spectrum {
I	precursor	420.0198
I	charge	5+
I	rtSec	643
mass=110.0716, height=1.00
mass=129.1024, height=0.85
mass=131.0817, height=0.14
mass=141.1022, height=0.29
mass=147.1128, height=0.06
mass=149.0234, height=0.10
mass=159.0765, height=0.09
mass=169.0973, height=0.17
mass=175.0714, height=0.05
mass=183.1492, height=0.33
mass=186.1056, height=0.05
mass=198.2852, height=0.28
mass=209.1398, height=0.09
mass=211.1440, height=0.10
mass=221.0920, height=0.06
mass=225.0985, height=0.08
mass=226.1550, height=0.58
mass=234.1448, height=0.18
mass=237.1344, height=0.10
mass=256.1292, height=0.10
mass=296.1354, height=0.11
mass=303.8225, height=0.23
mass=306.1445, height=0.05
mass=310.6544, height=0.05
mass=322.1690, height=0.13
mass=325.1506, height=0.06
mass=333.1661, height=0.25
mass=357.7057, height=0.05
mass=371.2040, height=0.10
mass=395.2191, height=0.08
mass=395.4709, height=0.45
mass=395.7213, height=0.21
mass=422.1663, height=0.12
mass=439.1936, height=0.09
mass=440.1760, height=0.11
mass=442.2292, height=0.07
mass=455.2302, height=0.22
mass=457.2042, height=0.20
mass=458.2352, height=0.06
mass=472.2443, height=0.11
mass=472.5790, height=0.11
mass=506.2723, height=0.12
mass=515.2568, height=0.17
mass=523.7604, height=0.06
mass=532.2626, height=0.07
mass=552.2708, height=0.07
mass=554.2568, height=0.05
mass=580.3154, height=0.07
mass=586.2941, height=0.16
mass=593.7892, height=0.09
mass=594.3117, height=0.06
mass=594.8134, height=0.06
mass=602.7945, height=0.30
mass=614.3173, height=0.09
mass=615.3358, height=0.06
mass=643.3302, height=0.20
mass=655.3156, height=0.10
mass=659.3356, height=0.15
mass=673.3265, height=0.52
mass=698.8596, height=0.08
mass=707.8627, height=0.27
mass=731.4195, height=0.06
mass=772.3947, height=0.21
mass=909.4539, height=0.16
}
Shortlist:
  PASSNPKPITGHHVSAGSHSK (99%)
Modified residues: none; Molecular formula: C89H142N30O29; Precursor mass error: +3.2 ppm; Share of listed intensity explained: 83%; Bonds covered: 18 of 20; Measured neutral mass: 2095.063 Da
Peak assignments:
H immonium: 110.0716
y1-H2O: 129.1024
AS-CO internal: 131.0817
a2: 141.1022
y1: 147.1128
AS internal: 159.0765
b2: 169.0973
SS internal: 175.0714
PI-CO internal: 183.1492
y3 2+: 186.1056
HV-CO internal: 209.1398
PI internal: 211.1440
SH internal: 225.0985
PK internal: 226.1550
y2: 234.1448
HV internal: 237.1344
b3: 256.1292
TGH internal: 296.1354
y9 3+: 303.8225
b4-H2O: 325.1506
b7-NH3 2+: 333.1661
y3: 371.2040
b5-H2O: 439.1936
b5-NH3: 440.1760
b13 3+: 442.2292
y9 2+: 455.2302
b5: 457.2042
y4: 458.2352
y14 3+: 472.2443
y14 3+ M+1: 472.5790
PITGH internal: 506.2723
y5: 515.2568
y10 2+: 523.7604
y11 2+: 552.2708
b6: 554.2568
y6: 586.2941
y12-H2O 2+: 593.7892
b12 2+: 594.3117
b12 2+ M+1: 594.8134
y12 2+: 602.7945
y18 3+: 614.3173
y19 3+: 643.3302
y7-H2O: 655.3156
y13 2+: 659.3356
y7: 673.3265
y14-H2O 2+: 698.8596
y14 2+: 707.8627
y8: 772.3947
y9: 909.4539

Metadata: Organism: Homo sapiens. Recorded for this sample: strain: HEK293; material: cells; method: SILAC labelling; fraction: 01. The protease here was trypsin. Peptide fragmentation: HCD.